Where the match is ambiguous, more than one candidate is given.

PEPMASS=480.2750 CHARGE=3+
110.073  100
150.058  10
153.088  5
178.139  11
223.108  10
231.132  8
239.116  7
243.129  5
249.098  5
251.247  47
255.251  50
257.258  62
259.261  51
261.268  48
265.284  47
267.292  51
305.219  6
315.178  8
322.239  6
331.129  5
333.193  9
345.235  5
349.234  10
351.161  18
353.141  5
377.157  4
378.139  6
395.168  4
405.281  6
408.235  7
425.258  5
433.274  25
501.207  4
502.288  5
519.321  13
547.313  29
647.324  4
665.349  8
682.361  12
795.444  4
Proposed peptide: (tmtpro)-QNPLQEHLR (99%)
Modified residues: a TMTpro tag on the N-terminus
Theoretical neutral mass: 1437.8013 Da
Mass error: +1.3 ppm
Intensity explained: 29%
Cleavages seen: 5 of 8
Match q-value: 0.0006
Observed mass: 1437.803 Da
Assignments:
| m/z | ion |
|---|---|
| 425.258 | y(3) |
| 682.361 | y(5) |
| 795.444 | y(6) |
| 433.274 | b(1) |
| 547.313 | b(2) |
| 408.235 | y(3)-NH3 |
| 405.281 | a(1) |
| 519.321 | a(2) |
| 377.157 | QEH-H2O internal |
| 395.168 | QEH internal |
| 110.073 | immonium H |

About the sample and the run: Species sampled: Cricetulus griseus. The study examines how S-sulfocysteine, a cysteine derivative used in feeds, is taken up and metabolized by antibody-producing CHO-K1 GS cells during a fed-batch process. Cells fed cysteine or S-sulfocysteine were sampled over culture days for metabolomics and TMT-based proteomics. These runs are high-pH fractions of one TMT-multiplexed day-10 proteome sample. The sample: run type: fraction series; strain: CHO-K1 GS; material: cells; extract: tryptic peptides, high pH reversed-phase fraction; fraction: fraction 2. Cleavage enzyme: trypsin. Instrument used: timsTOF Pro.